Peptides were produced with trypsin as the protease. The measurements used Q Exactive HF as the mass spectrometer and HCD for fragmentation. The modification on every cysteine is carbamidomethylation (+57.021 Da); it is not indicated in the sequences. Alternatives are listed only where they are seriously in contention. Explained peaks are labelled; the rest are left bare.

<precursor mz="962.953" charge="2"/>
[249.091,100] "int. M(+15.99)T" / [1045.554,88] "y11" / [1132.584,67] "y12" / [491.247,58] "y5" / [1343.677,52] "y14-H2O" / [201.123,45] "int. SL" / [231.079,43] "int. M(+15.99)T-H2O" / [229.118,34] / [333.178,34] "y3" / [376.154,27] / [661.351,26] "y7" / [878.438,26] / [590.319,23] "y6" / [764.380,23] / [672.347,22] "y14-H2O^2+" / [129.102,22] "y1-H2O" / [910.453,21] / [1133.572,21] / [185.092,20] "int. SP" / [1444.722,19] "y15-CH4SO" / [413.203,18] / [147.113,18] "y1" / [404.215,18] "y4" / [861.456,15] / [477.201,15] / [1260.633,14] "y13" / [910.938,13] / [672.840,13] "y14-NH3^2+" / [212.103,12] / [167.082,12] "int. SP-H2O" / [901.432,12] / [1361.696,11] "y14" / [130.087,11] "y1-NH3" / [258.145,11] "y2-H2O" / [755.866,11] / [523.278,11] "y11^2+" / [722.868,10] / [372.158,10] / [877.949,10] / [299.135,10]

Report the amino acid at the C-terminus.
K, that is, lysine.

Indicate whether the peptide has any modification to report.
Reportable modification: yes; acetylation on the N-terminus, oxidation on M3 and oxidation on M4.

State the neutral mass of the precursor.
Subtract 1.00728 from the m/z and multiply the result by 2: 1923.891 Da.

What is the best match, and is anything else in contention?
1. (+42.01)-NIM(+15.99)M(+15.99)TQSPSSLAVSAGEK, 0.99

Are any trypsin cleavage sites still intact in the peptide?
Zero missed sites.

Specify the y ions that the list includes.
y1, y3, y4, y5, y6, y7, y11, y12, y13 and y14.

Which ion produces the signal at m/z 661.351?
m/z 661.351 represents y7, namely the last 7 residues (AVSAGEK), charge 1+.